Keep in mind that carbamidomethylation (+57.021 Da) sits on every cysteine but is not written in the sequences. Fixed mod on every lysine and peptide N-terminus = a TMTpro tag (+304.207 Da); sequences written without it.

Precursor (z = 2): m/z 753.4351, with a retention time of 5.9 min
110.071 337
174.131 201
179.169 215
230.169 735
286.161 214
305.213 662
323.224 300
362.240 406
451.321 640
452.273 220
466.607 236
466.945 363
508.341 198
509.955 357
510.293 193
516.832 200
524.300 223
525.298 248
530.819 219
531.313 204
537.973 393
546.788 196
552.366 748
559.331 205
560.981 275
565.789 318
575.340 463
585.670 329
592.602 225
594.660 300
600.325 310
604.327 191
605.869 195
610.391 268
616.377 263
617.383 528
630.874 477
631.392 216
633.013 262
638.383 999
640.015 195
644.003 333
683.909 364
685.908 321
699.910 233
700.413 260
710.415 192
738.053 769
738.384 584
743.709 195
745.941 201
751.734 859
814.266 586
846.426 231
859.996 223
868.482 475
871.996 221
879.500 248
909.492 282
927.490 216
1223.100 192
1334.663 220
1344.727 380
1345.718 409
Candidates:
- GYLTGMAGK (confidence 99%)
Error: -0.8 ppm
Matched intensity: 21%
Cleavages seen: 7 of 8
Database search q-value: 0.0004
Neutral mass: 1504.856 Da
Assignments:
305.21: cleaved tag
362.24: b1
451.32: y1
508.34: y2
525.30: b2
610.39: a3
638.38: b3
710.42: y4
868.48: y6
909.49: b6-H2O
927.49: b6

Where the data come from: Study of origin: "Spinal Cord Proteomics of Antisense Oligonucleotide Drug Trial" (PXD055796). organism=Homo sapiens. The sample: run type: fraction series; material: spinal cord tissue; extract: high-pH reversed-phase peptide fraction; fraction: 23. Protein cleavage by trypsin. The peptide ions were fragmented by HCD; the mass spectrometer was Orbitrap Astral.